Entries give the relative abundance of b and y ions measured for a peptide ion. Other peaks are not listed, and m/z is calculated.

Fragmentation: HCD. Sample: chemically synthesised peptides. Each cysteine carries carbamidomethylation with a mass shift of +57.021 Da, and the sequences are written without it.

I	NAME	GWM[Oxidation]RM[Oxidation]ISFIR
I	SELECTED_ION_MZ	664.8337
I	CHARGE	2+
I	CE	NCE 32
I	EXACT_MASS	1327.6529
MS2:
[175.119,100] [y1+]
[244.108,37] [b2+]
[288.203,10] [y2+]
[391.143,4] [b3+]
[435.271,12] [y3+]
[447.702,3] [b7++]
[469.766,6] [y7++]
[522.303,21] [y4+]
[547.245,6] [b4+]
[635.388,20] [y5+]
[782.423,9] [y6+]
[807.364,2] [b6+]
[894.396,3] [b7+]
[1041.464,12] [b8+]
[1154.549,8] [b9+]
$$$$

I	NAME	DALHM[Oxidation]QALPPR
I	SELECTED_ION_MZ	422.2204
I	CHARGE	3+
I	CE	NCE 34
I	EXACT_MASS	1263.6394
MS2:
[175.119,56] [y1+]
[185.116,9] [y3++]
[187.071,10] [b2+]
[272.172,16] [y2+]
[356.658,5] [b6++]
[369.224,100] [y3+]
[392.176,3] [b7++]
[437.214,5] [b4+]
[482.309,20] [y4+]
[483.253,4] [y8++]
[539.795,2] [y9++]
[553.346,6] [y5+]
[584.250,5] [b5+]
[681.404,4] [y6+]
[712.308,11] [b6+]
[783.345,9] [b7+]
[828.440,2] [y7+]
$$$$

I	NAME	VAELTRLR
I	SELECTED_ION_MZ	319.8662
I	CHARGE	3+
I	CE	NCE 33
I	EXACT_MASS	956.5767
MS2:
[171.113,7] [b2+]
[175.119,51] [y1+]
[222.656,2] [y3++]
[273.180,3] [y4++]
[288.203,14] [y2+]
[329.722,30] [y5++]
[394.243,29] [y6++]
[429.761,100] [y7++]
[545.352,6] [y4+]
[658.436,7] [y5+]
[787.478,1] [y6+]
$$$$

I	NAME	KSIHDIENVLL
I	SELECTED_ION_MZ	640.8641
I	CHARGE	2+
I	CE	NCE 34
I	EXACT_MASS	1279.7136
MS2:
[132.102,17] [y1+]
[245.186,37] [y2+]
[291.156,3] [b5++]
[329.218,2] [b3+]
[347.698,5] [b6++]
[412.219,15] [b7++]
[466.277,10] [b4+]
[469.241,100] [b8++]
[518.775,52] [b9++]
[575.317,6] [b10++]
[581.304,11] [b5+]
[694.388,11] [b6+]
[823.431,12] [b7+]
[937.474,46] [b8+]
[1036.542,41] [b9+]
[1149.626,3] [b10+]
[1152.626,1] [y10+]
$$$$

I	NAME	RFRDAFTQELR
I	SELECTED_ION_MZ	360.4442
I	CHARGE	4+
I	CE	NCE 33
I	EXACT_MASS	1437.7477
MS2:
[175.119,35] [y1+]
[230.643,2] [b3++]
[288.156,100] [b4++]
[288.203,28] [y2+]
[304.177,1] [b2+]
[323.680,34] [y5++]
[397.214,15] [y6++]
[417.246,19] [y3+]
[447.733,5] [b7++]
[511.762,2] [b8++]
[545.304,3] [y4+]
[646.352,3] [y5+]
$$$$

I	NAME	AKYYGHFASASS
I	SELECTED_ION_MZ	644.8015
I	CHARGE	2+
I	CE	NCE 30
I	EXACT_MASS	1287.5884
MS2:
[106.050,25] [y1+]
[193.082,91] [y2+]
[200.139,100] [b2+]
[264.119,8] [y3+]
[351.151,11] [y4+]
[363.203,34] [b3+]
[422.188,7] [y5+]
[434.211,17] [b7++]
[469.730,24] [b8++]
[513.246,59] [b9++]
[526.266,27] [b4+]
[548.764,36] [b10++]
[569.257,17] [y6+]
[592.280,58] [b11++]
[609.283,21] [y11++]
[706.315,14] [y7+]
[720.346,25] [b6+]
[763.337,27] [y8+]
[867.415,20] [b7+]
[926.400,27] [y9+]
[938.452,31] [b8+]
[1025.484,22] [b9+]
[1089.464,70] [y10+]
[1096.521,40] [b10+]
[1183.553,9] [b11+]
$$$$

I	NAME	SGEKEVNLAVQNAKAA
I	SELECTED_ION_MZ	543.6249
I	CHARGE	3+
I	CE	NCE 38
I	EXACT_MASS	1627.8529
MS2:
[145.061,11] [b2+]
[161.092,13] [y2+]
[274.103,7] [b3+]
[289.187,40] [y3+]
[301.666,14] [y6++]
[315.658,1] [b6++]
[351.201,4] [y7++]
[360.224,21] [y4+]
[372.680,35] [b7++]
[402.198,11] [b4+]
[429.222,14] [b8++]
[464.740,3] [b9++]
[474.267,32] [y5+]
[514.275,1] [b10++]
[531.241,25] [b5+]
[602.326,29] [y6+]
[630.309,35] [b6+]
[701.394,29] [y7+]
[744.352,100] [b7+]
[772.431,9] [y8+]
[857.436,25] [b8+]
[885.515,1] [y9+]
[928.473,14] [b9+]
[1027.542,2] [b10+]
$$$$

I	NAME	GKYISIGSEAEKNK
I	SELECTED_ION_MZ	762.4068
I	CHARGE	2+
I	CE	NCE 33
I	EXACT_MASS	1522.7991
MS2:
[147.113,6] [y1+]
[186.124,69] [b2+]
[261.156,30] [y2+]
[349.187,64] [b3+]
[389.251,19] [y3+]
[462.271,29] [b4+]
[518.293,10] [y4+]
[531.775,7] [y10++]
[549.303,15] [b5+]
[588.317,5] [y11++]
[589.330,15] [y5+]
[662.387,11] [b6+]
[669.849,13] [y12++]
[689.354,4] [b13++]
[718.373,5] [y6+]
[733.896,3] [y13++]
[805.405,10] [y7+]
[862.427,71] [y8+]
[975.511,30] [y9+]
[1006.520,3] [b10+]
[1062.543,100] [y10+]
[1135.563,6] [b11+]
[1175.627,40] [y11+]
[1263.658,4] [b12+]
[1338.690,22] [y12+]
$$$$

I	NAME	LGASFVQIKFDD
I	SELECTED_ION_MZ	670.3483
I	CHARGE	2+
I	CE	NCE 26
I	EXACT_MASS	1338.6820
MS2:
[171.113,48] [b2+]
[242.150,44] [b3+]
[249.072,38] [y2+]
[329.182,21] [b4+]
[396.140,22] [y3+]
[476.250,22] [b5+]
[524.235,100] [y4+]
[546.316,16] [b10++]
[575.319,44] [b6+]
[585.295,22] [y10++]
[603.830,42] [b11++]
[613.806,19] [y11++]
[637.319,55] [y5+]
[703.377,21] [b7+]
[765.378,73] [y6+]
[816.461,30] [b8+]
[864.446,79] [y7+]
[1011.515,46] [y8+]
[1098.547,37] [y9+]
[1169.584,14] [y10+]
[1226.605,30] [y11+]
$$$$

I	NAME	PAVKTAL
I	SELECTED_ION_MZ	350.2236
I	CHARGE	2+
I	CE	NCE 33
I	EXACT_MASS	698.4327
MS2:
[132.102,65] [y1+]
[169.097,100] [b2+]
[203.139,26] [y2+]
[249.158,6] [b5++]
[268.166,37] [b3+]
[284.676,10] [b6++]
[304.187,14] [y3+]
[396.261,14] [b4+]
[432.282,66] [y4+]
[497.308,11] [b5+]
[531.350,25] [y5+]
[568.345,7] [b6+]
[602.387,34] [y6+]
$$$$